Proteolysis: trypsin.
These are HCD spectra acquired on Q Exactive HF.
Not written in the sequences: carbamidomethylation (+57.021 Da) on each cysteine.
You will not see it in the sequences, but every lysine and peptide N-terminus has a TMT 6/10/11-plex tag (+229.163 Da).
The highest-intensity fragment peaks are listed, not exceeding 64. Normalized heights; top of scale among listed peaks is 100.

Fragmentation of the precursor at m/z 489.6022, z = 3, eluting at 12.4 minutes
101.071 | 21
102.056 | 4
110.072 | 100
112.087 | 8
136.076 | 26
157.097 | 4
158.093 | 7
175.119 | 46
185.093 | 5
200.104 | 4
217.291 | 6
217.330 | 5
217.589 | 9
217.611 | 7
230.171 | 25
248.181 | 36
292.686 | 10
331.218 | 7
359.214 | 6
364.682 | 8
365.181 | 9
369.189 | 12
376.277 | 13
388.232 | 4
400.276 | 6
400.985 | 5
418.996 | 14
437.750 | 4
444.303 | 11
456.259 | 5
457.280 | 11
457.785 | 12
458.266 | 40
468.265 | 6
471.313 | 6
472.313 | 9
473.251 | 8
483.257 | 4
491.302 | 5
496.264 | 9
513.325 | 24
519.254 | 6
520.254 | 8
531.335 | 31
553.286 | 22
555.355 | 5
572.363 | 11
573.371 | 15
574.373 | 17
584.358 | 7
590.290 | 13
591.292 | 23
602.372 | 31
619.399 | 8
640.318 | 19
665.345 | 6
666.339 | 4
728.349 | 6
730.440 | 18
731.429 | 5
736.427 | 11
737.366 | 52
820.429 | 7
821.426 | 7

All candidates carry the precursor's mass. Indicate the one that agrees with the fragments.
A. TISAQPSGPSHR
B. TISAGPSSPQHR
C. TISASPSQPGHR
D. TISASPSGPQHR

Choice A (TISAQPSGPSHR). For the b and y ions, the match counts are 10 for A, 5 for B, 5 for C and 5 for D.

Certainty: 0.99
Ions assigned: Imm-Q at 101.071, Imm-H at 110.072, Imm-R-NH3 at 112.087, internal PS-CO at 157.097, y1-NH3 at 158.093, y1 at 175.119, internal PS at 185.093, internal AQ at 200.104, cleaved tag at 230.171, b1 at 331.218, y7++ at 369.189, b2 at 444.303, y4 at 496.264, b3-H2O at 513.325, b3 at 531.335, y5 at 553.286, a4 at 574.373, b4-H2O at 584.358, b4 at 602.372, y6 at 640.318, y7 at 737.366